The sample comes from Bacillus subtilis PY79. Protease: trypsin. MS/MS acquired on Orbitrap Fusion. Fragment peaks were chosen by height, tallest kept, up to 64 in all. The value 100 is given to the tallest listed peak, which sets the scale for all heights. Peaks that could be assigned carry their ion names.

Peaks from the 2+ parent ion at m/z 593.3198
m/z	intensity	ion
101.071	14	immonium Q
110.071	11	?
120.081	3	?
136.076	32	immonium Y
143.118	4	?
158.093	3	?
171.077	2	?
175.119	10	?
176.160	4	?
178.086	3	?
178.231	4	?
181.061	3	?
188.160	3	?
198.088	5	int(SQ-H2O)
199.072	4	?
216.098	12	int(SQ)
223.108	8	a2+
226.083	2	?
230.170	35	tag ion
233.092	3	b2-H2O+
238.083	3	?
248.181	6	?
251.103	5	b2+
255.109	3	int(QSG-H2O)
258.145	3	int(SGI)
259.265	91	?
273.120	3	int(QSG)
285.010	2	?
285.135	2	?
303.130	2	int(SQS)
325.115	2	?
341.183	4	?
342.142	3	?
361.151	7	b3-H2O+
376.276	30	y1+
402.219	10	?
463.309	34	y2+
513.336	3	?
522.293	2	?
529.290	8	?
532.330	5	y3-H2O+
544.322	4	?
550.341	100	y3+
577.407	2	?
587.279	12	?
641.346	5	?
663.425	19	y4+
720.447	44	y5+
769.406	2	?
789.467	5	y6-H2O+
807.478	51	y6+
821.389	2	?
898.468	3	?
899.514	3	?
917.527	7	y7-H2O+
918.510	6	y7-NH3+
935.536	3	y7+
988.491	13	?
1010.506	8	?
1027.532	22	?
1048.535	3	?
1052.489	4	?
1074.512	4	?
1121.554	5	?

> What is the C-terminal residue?
Lysine, K.

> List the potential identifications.
- YSQSGISSK(tmt), 99%

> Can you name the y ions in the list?
y1, y2, y3, y4, y5, y6 and y7.